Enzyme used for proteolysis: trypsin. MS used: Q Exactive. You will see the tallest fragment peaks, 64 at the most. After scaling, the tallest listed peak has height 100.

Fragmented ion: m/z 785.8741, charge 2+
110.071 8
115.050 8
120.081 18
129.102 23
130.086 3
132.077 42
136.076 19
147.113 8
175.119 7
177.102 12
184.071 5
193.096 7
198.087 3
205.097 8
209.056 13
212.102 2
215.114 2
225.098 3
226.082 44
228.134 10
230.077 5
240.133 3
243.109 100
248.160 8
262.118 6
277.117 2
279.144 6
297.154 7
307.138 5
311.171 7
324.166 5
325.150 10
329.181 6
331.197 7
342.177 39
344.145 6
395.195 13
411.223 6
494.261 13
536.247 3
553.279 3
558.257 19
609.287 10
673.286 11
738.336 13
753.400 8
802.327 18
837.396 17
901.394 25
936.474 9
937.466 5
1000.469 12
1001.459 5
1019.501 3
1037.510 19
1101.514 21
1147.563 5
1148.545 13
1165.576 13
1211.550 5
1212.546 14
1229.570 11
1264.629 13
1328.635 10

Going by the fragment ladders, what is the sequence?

Taking the precursor at m/z 785.8741 with its charge of 2+, we get a neutral mass of 1569.734 Da.

We read the y series from the C-terminus, starting from water plus a proton (19.018):
y1 147.113: +128.095 = K
y2 248.160: +101.047 = T
y3 395.195: +147.035 = M(+15.99)
y4 558.257: +163.062 = Y
y5 673.286: +115.029 = D
y6 802.327: +129.041 = E
y7 901.394: +99.067 = V
y8 1000.469: +99.075 = V
y9 1101.514: +101.045 = T
y10 1229.570: +128.056 = Q
y11 1328.635: +99.065 = V
MH+ exceeds the last y ion by 242.11, corresponding to a gap consistent with N + Q

Reading from the N-terminal end, the b series starts at a proton (1.007):
b2 243.109: +242.102 = a gap consistent with N + Q
b3 342.177: +99.068 = V

Combined: {242.102}VQTVVEDYM(+15.99)TK. These steps give only the mass of each gap.

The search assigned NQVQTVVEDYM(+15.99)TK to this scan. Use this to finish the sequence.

NQ accounts for the 242.102 gap (calc. 242.102).
Total: 1569.734 Da calculated, 1569.734 Da from the precursor.

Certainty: 99%
Explained peaks:
129.102  y1-H2O
130.086  y1-NH3
136.076  Y immonium
147.113  y1
215.114  a2
225.098  b2-H2O
226.082  b2-NH3
228.134  int(QV)
243.109  b2
248.160  y2
311.171  int(VQT-H2O)
324.166  b3-H2O
325.150  b3-NH3
329.181  int(VQT)
331.197  y3-CH4SO
342.177  b3
344.145  int(VED)
395.195  y3
494.261  y4-CH4SO
558.257  y4
609.287  y5-CH4SO
673.286  y5
802.327  y6
837.396  y7-CH4SO
901.394  y7
1000.469  y8
1037.510  y9-CH4SO
1101.514  y9
1165.576  y10-CH4SO
1211.550  y10-H2O
1212.546  y10-NH3
1229.570  y10
1328.635  y11